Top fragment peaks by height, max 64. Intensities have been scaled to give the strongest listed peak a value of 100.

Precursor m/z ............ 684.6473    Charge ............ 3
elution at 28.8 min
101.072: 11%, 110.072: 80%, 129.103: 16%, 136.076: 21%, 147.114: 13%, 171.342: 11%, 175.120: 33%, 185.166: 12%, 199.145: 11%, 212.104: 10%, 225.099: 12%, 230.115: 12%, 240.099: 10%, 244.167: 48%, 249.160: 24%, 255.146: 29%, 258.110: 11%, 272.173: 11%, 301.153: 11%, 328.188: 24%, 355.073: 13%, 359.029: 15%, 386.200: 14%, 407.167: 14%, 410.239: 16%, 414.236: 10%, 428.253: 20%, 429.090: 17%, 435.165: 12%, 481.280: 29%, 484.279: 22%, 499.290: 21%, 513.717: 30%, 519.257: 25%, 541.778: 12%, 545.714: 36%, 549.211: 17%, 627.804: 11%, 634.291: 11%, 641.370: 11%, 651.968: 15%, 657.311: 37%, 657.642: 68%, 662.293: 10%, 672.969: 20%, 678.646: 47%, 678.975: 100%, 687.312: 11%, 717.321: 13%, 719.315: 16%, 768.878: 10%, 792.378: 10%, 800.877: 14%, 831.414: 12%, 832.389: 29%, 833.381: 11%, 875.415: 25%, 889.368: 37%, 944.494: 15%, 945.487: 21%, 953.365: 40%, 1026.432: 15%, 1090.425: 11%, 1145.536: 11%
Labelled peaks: 101.072 (a1), 110.072 (immonium H), 175.120 (y1), 230.115 (a2), 240.099 (b2-H2O), 258.110 (b2), 435.165 (b4-NH3), 513.717 (y9-CH4SO²⁺), 519.257 (y4), 541.778 (b10-NH3²⁺), 545.714 (y9²⁺), 549.211 (b5-NH3), 627.804 (b12-NH3²⁺), 634.291 (y5), 662.293 (b6-NH3), 678.646 (parent-H2O³⁺), 678.975 (parent-NH3³⁺), 687.312 (y12²⁺), 717.321 (y6-CH4SO), 719.315 (b7-NH3), 768.878 (y14-CH4SO²⁺), 800.877 (y14²⁺), 831.414 (b8-H2O), 832.389 (b8-NH3), 889.368 (y8-CH4SO), 944.494 (b9-H2O), 945.487 (b9-NH3), 953.365 (y8), 1026.432 (y9-CH4SO), 1090.425 (y9)
Proposed sequence: QEGHNLGLLHGDM[Oxidation]DQSER
Confidence in the match: 0.90
Mods: oxidation on M13
Formula: C82H130N28O32S
Calculated monoisotopic mass: 2050.9127 Da
Intensity explained: 52%
Backbone bonds with an ion: 8 of 17
Protein's organism: Homo sapiens
Observed mass: 2050.920 Da
Order taken from the database: Q1-E2, G3-H4, N5-L6, G7-L9, G11-M13, Q15-E17

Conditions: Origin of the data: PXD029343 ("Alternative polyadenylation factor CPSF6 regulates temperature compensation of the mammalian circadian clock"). Species sampled: Homo sapiens. Experimental condition: strain: U-2 OS; material: cells. Peptides were produced with trypsin as the protease. Acquired on Q Exactive HF with HCD.